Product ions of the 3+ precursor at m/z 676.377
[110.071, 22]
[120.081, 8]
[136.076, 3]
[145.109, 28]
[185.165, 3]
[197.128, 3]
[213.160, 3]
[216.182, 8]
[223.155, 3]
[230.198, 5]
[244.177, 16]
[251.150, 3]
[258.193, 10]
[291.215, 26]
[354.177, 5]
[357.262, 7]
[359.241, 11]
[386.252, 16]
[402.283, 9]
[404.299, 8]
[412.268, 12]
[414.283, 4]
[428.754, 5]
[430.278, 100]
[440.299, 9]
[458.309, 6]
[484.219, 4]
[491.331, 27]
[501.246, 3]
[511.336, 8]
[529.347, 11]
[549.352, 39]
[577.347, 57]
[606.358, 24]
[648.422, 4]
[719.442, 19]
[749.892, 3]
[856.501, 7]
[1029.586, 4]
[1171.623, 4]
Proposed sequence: (itraq4)-VITAFND(-h2o)GLNHLDSLK(itraq4)
Estimated confidence: 0.80
Runners-up: none found
Measured neutral mass: 2026.109 Da
Explained peaks: 110.071 -> immonium H, 120.081 -> immonium F, 145.109 -> intact tag, 216.182 -> a1+, 223.155 -> HL-CO internal, 244.177 -> b1+, 251.150 -> HL internal, 291.215 -> y1+, 357.262 -> b2+, 404.299 -> y2+, 428.754 -> y6++, 440.299 -> b3-H2O+, 458.309 -> b3+, 491.331 -> y3+, 511.336 -> b4-H2O+, 529.347 -> b4+, 606.358 -> y4+, 719.442 -> y5+, 749.892 -> y12++, 856.501 -> y6+, 1171.623 -> b10+

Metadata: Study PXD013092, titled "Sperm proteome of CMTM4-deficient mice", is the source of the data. Sample origin: Mus musculus. Sample details: material: sperm; itraq mix: Cmtm4 knockout and wild type. The proteins had been digested by trypsin. Instrument for these spectra: Q Exactive.